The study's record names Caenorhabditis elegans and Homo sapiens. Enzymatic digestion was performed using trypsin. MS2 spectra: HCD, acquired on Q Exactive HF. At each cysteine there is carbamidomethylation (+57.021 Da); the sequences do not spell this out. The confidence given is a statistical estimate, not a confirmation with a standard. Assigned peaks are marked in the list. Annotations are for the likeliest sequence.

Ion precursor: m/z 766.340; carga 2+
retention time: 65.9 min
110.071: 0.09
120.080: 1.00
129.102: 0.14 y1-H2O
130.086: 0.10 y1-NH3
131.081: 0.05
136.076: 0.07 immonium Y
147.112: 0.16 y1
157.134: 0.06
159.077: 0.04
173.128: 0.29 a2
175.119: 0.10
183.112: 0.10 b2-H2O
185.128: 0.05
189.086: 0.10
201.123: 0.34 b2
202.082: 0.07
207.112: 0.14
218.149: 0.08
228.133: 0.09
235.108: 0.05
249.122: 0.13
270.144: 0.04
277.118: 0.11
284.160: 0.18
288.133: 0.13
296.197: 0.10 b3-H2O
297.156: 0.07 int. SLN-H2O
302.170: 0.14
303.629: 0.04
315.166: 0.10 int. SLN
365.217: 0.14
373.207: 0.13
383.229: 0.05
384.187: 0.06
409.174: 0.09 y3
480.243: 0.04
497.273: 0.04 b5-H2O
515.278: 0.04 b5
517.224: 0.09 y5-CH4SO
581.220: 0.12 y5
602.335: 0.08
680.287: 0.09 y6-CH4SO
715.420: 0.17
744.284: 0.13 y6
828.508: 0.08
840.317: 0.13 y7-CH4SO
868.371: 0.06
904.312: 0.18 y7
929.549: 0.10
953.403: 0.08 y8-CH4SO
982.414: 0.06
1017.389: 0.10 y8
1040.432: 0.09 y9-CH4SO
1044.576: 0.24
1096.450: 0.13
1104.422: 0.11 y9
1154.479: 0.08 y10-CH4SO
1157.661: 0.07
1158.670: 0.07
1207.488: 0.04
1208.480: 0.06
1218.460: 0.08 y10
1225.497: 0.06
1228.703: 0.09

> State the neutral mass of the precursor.
From (m/z − 1.00728) × 2 we get 1530.665 Da.

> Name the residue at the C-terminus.
Lysine, symbol K.

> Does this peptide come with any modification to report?
Yes, it carries oxidation on M11.

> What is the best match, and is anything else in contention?
1. ISLNSLCYGDM(+15.99)DK (prob. 99%)

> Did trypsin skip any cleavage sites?
Missed sites: 0.